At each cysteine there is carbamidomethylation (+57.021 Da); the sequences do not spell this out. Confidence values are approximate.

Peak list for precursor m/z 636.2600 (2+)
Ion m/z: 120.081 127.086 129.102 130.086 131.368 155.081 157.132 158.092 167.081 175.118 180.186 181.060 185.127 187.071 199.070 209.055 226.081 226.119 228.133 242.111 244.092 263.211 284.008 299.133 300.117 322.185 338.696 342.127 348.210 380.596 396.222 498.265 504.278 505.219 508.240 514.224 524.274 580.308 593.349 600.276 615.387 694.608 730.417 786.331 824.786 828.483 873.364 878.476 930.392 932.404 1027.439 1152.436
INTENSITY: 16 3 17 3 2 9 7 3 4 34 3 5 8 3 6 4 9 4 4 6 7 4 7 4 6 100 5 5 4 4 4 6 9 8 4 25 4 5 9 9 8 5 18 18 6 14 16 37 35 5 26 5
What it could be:
* ENPGSGEYDFR isolated at M+1 [low, 50%]
* EN[+0.9840]PGSGEYDFR [low, 40%]
Source protein: Mitochondrial import inner membrane translocase subunit Tim21 (TIMM21, Q9BVV7); Protein positions: 214-224; Protein's organism: Homo sapiens
Peak labels for the leading candidate:
120.081: immonium F
127.086: internal PG-CO
155.081: internal PG
158.092: y1-NH3
175.118: y1
187.071: internal GE
226.081: b2-H2O
242.111: internal PGS
244.092: b2
299.133: internal PGSG
322.185: y2
505.219: y9-H2O^2
514.224: y9^2
600.276: y4
786.331: y6
873.364: y7
930.392: y8
1027.439: y9

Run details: The sample is from Homo sapiens. Digest: trypsin. Fragmentation | HCD.